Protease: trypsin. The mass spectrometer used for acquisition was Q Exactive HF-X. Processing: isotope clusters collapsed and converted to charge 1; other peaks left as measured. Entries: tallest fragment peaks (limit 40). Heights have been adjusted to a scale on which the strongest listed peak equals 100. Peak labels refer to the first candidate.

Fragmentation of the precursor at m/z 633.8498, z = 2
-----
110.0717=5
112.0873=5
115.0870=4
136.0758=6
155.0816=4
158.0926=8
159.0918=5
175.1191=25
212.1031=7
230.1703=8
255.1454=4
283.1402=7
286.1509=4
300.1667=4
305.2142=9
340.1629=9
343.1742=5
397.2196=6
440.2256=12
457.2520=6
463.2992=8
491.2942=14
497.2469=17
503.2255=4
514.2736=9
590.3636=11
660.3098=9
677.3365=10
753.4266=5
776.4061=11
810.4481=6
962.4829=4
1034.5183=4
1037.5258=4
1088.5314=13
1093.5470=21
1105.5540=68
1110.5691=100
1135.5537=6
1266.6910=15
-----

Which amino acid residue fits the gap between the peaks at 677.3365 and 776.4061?
The gap equals 99.0696 and corresponds to valine (V), which has a residue mass of 99.0684.

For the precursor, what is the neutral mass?
1265.685 Da, i.e. (m/z − 1.00728) × 2.

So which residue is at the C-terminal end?
It is arginine (R).

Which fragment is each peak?
175.1191 y1 | 457.2520 y5 | 514.2736 y6 | 677.3365 y7 | 776.4061 y8 | 491.2942 b1 | 590.3636 b2 | 753.4266 b3 | 810.4481 b4 | 158.0926 y1-NH3 | 286.1509 y3-NH3 | 343.1742 y4-NH3 | 440.2256 y5-NH3 | 497.2469 y6-NH3 | 660.3098 y7-NH3 | 463.2992 a1 | 1266.6910 parent | 212.1031 int. GPG | 283.1402 int. PGGA | 112.0873 imm(R-NH3) | 136.0758 imm(Y) | 159.0918 imm(W) | 305.2142 cleaved tag

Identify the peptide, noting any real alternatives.
- [TMTpro]-WVYGPGGAR (prob. 99%)

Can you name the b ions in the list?
b1, b2, b3 and b4.

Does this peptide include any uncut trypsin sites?
None present.

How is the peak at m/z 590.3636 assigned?
The signal at m/z 590.3636 corresponds to b2, namely the first 2 residues (WV), charge 1+.